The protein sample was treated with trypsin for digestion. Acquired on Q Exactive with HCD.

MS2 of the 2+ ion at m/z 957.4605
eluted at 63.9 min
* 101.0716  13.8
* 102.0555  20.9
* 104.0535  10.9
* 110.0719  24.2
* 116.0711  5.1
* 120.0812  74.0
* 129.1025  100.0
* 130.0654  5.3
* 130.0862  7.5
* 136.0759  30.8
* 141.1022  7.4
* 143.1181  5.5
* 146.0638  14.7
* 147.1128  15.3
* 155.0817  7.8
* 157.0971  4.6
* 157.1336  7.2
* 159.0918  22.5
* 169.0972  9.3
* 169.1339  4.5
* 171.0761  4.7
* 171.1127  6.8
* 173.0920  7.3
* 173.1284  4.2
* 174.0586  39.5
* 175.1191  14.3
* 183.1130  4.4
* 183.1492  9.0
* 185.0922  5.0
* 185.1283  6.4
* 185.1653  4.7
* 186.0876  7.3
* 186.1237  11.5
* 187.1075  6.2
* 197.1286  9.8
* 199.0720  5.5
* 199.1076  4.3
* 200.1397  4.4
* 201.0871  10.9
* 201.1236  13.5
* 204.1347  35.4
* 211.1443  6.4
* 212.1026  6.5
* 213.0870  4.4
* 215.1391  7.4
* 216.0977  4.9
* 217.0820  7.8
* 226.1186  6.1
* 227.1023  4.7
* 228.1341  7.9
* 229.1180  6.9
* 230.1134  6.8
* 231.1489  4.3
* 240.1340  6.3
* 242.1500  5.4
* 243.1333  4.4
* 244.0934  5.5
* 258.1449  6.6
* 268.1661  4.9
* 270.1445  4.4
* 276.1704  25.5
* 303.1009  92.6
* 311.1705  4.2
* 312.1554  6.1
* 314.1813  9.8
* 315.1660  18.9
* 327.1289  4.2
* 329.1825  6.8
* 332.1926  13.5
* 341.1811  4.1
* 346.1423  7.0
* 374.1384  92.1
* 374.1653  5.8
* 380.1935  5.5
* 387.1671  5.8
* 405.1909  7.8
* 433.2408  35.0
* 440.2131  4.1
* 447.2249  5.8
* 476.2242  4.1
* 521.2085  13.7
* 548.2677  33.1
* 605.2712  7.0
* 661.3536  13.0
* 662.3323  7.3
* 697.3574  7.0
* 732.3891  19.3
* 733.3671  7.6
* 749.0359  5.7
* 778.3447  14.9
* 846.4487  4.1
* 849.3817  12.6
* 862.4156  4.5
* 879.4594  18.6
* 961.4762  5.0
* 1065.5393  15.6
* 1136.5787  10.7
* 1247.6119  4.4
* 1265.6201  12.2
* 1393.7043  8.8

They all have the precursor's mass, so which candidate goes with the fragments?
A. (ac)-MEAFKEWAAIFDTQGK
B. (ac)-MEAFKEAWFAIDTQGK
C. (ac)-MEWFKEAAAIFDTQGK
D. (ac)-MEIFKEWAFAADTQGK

The answer is B, (ac)-MEAFKEAWFAIDTQGK. Series b and y, matched ions: 15 for A, 19 for B, 8 for C and 7 for D.

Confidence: 0.99
Peaks accounted for:
- y1-H2O+, 129.1025
- b2+, 303.1009
- b3+, 374.1384
- immonium F, 120.0812
- b1+, 174.0586
- y2+, 204.1347
- y4+, 433.2408
- y5+, 548.2677
- int(FK), 276.1704
- immonium W, 159.0918
- immonium E, 102.0555
- y7+, 732.3891
- y3-NH3+, 315.1660
- y8+, 879.4594
- y9+, 1065.5393
- y1+, 147.1128
- b6+, 778.3447
- a1+, 146.0638
- immonium Q, 101.0716
- b4+, 521.2085
- int(ID-CO), 201.1236
- y3+, 332.1926
- y6+, 661.3536
- b7+, 849.3817
- y11+, 1265.6201
- y2-H2O+, 186.1237
- immonium M, 104.0535
- int(EA), 201.0871
- y10+, 1136.5787
- y3-H2O+, 314.1813
- y12+, 1393.7043
- int(AWF), 405.1909
- int(DT), 217.0820
- y1-NH3+, 130.0862
- int(QG), 186.0876
- int(EA-CO), 173.0920
- int(AI-CO), 157.1336
- a3+, 346.1423
- y12++, 697.3574
- int(ID), 229.1180
- int(TQ), 230.1134
- int(KEA), 329.1825
- int(KE), 258.1449
- int(TQ-H2O), 212.1026
- int(AI), 185.1283
- int(KE-H2O), 240.1340
- y2-NH3+, 187.1075
- int(EAW), 387.1671
- int(FAID), 447.2249
- int(DT-H2O), 199.0720
- y11-H2O+, 1247.6119
- int(KEA-H2O), 311.1705